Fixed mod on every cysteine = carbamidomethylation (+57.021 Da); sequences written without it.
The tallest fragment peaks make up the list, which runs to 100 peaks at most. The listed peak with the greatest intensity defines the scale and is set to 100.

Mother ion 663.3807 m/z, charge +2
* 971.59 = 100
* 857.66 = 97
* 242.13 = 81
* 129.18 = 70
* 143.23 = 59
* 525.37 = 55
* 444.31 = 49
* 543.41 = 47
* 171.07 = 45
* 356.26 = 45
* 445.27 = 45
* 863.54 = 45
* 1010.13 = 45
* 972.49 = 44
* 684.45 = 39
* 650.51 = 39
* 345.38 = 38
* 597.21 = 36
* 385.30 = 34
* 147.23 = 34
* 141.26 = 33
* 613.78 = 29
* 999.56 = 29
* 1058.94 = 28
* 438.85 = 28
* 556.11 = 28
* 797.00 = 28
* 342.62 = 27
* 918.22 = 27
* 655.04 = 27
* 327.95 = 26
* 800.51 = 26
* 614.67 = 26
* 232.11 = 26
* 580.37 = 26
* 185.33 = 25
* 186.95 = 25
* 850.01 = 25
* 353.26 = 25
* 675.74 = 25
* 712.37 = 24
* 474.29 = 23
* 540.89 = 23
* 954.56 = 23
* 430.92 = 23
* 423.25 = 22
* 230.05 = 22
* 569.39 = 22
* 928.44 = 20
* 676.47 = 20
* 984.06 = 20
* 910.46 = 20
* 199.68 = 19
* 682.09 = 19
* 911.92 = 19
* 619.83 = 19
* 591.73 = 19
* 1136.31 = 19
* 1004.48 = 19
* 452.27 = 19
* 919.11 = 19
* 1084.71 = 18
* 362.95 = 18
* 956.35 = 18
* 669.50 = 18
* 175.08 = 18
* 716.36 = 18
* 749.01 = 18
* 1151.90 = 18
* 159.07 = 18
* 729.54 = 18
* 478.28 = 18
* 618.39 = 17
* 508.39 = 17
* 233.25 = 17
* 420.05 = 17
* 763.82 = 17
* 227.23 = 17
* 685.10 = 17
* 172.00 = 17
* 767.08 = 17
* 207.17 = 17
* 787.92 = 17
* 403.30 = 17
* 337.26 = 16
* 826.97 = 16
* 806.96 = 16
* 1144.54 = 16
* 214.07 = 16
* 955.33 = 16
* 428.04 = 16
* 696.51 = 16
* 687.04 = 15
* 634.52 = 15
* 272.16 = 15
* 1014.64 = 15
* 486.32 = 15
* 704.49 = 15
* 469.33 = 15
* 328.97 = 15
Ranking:
1. AVALNGEQVVLGR, probability 99%
Molecular formula: C57H100N18O18; Calculated mass: 1324.7463 Da; Precursor mass error: +0.4 ppm; Backbone bonds with an ion: 10 of 12; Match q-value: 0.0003; Measured neutral mass: 1324.747 Da; Order not fixed by the main ion series: A1-V2, E7-Q8
Ion assignments: a2 at 143.23; b2 at 171.07; y1 at 175.08; a3 or y2-H2O at 214.07; y2 at 232.11; b3 at 242.13; b4-H2O at 337.26; y3 at 345.38; y4 at 444.31; b5-NH3 at 452.27; b5 at 469.33; b6-H2O at 508.39; y5-H2O at 525.37; y5 at 543.41; y7 at 800.51; y8 at 857.66; y9 at 971.59; y9 13C at 972.49; y10 at 1084.71

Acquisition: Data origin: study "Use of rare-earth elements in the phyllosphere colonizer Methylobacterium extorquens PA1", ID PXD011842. Taxonomy: Methylorubrum extorquens PA1. Sample details: strain: PA1; material: bacterial cells. Enzymatic digestion was performed using trypsin. How were the spectra acquired? On Orbitrap Fusion, using HCD. Fragment masses are of low resolution, good to about 0.5 m/z.